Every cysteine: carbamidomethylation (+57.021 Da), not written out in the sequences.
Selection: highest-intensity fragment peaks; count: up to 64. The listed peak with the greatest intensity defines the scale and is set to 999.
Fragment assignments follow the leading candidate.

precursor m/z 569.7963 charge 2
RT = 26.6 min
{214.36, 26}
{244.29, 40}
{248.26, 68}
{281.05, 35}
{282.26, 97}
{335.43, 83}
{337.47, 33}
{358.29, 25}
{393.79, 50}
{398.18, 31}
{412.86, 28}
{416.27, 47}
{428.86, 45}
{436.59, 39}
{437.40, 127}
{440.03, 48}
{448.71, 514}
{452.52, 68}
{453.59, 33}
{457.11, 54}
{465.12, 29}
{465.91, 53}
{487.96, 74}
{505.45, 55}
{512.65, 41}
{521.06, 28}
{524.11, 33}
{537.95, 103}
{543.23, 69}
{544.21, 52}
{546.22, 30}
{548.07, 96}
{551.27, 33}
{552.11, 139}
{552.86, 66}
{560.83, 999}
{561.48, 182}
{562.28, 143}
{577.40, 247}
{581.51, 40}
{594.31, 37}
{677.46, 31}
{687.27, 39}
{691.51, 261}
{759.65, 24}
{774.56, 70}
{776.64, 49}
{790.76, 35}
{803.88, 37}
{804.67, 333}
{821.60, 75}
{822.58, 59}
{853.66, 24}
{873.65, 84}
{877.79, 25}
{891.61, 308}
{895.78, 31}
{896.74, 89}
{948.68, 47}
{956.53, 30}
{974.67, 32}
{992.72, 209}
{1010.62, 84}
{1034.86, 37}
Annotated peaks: 248.26: y2+, 335.43: y3+, 448.71: y4+, 677.46: y6+, 774.56: y7+, 577.40: b5+, 691.51: b6+, 804.67: b7+, 891.61: b8+, 992.72: b9+, 1010.62: y9-NH3+, 873.65: b8-H2O+, 974.67: b9-H2O+, 560.83: precursor-H2O++
Possible sequences:
#1 [-17.0265]-QPRPDNLSTK - 0.99
Modifications: cyclisation to pyroglutamate on the N-terminus
Formula: C48H79N15O17
Calculated mass: 1137.5778 Da
Precursor mass error: +0.2 ppm
Explained intensity: 55%
Backbone bonds with an ion: 7 of 9

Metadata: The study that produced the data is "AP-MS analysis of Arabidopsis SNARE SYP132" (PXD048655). organism=Arabidopsis thaliana. The sample: material: plasma membrane fraction, GFP-trap co-immunoprecipitate. The digest was prepared with trypsin. Mass spectrometer: LTQ Orbitrap Elite. Fragmentation method: CID. Fragment tolerance: 0.5 m/z.